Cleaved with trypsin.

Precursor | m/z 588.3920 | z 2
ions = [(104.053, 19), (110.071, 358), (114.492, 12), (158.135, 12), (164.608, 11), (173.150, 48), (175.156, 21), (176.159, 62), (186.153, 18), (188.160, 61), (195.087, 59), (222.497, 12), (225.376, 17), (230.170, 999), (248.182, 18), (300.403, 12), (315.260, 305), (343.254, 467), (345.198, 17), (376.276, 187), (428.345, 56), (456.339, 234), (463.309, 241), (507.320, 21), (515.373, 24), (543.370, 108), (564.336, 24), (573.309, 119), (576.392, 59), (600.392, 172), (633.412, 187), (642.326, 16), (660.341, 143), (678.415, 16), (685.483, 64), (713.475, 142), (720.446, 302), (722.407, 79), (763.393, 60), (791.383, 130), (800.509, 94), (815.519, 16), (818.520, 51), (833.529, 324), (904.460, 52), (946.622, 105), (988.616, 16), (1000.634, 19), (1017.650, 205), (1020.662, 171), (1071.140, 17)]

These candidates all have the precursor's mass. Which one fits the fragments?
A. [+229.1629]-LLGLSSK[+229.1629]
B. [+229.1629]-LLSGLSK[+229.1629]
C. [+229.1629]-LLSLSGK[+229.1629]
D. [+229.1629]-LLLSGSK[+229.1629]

Final answer: B, [+229.1629]-LLSGLSK[+229.1629]. Totals of matched b and y ions: 8 for A, 12 for B, 8 for C and 8 for D.

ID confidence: very strong
Annotated peaks: y1 = 376.276, y2 = 463.309, y3 = 576.392, y4 = 633.412, y5 = 720.446, y6 = 833.529, b1 = 343.254, b2 = 456.339, b3 = 543.370, b4 = 600.392, b5 = 713.475, b6 = 800.509, y6-H2O = 815.519, a1 = 315.260, a2 = 428.345, a3 = 515.373, a5 = 685.483, cleaved tag = 230.170